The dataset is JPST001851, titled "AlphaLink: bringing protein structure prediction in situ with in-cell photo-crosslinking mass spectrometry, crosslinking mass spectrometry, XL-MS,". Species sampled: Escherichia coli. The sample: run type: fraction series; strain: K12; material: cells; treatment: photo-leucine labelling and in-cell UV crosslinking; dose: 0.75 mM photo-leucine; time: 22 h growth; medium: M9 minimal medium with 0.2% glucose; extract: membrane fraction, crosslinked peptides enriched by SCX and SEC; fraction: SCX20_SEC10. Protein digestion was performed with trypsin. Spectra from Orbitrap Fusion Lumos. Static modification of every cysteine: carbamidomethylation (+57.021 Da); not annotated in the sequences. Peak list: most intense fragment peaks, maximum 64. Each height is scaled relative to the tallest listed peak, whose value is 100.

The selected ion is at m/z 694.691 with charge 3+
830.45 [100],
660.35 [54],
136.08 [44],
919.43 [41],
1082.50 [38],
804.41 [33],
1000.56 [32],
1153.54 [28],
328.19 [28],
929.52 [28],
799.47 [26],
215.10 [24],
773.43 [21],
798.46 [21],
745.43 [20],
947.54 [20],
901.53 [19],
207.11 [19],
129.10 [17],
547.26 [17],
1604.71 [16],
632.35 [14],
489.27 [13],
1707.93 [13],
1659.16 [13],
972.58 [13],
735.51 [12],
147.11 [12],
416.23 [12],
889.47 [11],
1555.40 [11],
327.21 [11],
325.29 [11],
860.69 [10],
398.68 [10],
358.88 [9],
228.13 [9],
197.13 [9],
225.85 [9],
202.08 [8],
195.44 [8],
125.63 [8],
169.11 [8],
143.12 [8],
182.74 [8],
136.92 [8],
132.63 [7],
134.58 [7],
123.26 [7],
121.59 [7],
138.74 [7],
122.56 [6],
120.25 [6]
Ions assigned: 129.10 y_1-H2O; 136.08 immonium Y; 147.11 y_1; 228.13 internal-QV; 489.27 y_4; 547.26 b_4; 632.35 a_5; 660.35 b_5; 745.43 a_6; 773.43 b_6; 804.41 y_7; 830.45 b_7; 901.53 a_8; 919.43 y_8; 929.52 b_8; 1000.56 b_9; 1082.50 y_9; 1153.54 y_10
Suggested sequence: RNEFIIGVAYDSDIDQVK - secure, 99%
PTMs: none | Monoisotopic mass: 2081.0429 Da | Matched intensity: 57% | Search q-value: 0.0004 | Source protein: Small-conductance mechanosensitive channel (mscS, P0C0S2) | Location: 185-202 | Species: Escherichia coli | Observed mass: 2081.051 Da | Order taken from the database: R1-F4, S12-I14, D15-V17